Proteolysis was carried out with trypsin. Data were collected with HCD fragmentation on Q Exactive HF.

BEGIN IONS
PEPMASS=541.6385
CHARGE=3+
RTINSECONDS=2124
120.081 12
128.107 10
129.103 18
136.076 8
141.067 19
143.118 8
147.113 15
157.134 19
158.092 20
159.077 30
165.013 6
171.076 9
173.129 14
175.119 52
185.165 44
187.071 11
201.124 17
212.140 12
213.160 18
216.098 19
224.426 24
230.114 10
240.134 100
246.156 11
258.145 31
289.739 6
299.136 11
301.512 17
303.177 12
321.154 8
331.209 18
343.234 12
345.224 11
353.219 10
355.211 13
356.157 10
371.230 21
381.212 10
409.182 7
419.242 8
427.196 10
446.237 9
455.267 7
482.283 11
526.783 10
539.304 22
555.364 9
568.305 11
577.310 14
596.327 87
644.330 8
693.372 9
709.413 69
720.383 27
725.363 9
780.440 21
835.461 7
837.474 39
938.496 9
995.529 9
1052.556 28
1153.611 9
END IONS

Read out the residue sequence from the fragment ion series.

At charge 3+, a precursor m/z of 541.6385 gives a neutral mass of 1621.894 Da.

y series, read from the C-terminus, beginning at water plus a proton (19.018):
y1 175.119: +156.101 = R
y2 246.156: +71.037 = A
y3 345.224: +99.068 = V
y4 482.283: +137.059 = H
y5 539.304: +57.021 = G
y6 596.327: +57.023 = G
y7 709.413: +113.086 = L/I
y8 780.440: +71.027 = A
y9 837.474: +57.034 = G
y11 995.529: +158.055 = a gap consistent with A + S, or G + T
y12 1052.556: +57.027 = G
y13 1153.611: +101.055 = T
Gap between the last y ion and the whole peptide (MH+): 469.29 = an open gap

b series (read from the N-terminus; start 1.007, a proton):
b2 159.077: +158.070 = a gap consistent with A + S, or G + T
b3 258.145: +99.068 = V
b4 371.230: +113.085 = L/I

b 371.230 plus y 1153.611 differs from the neutral mass plus two protons by 99.07 = V

Reading, N- to C-terminus: [158.070]VLVTG[158.055]GALGGHVAR (unresolved stretches are given as masses). Read L as L or I.

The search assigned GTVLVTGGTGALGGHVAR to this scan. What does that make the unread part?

GT weighs 158.069, for the gap of 158.070.
GT weighs 158.069, for the gap of 158.055.
Peptide mass: 1621.890 Da (calculated).

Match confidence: firm, 99%
Assigned peaks: {"175.12": "y1", "246.16": "y2", "345.22": "y3", "482.28": "y4", "539.30": "y5", "596.33": "y6", "709.41": "y7", "355.21": "y7^2", "780.44": "y8", "837.47": "y9", "419.24": "y9^2", "995.53": "y11", "1052.56": "y12", "526.78": "y12^2", "1153.61": "y13", "577.31": "y13^2", "159.08": "b2", "258.15": "b3", "371.23": "b4", "158.09": "y1-NH3", "568.31": "y13-H2O^2", "141.07": "b2-H2O", "240.13": "b3-H2O", "353.22": "b4-H2O", "343.23": "a4", "173.13": "int. TV-CO", "185.17": "int. VL-CO", "201.12": "int. TV", "213.16": "int. VL", "216.10": "int. TGG", "230.11": "int. TGA"}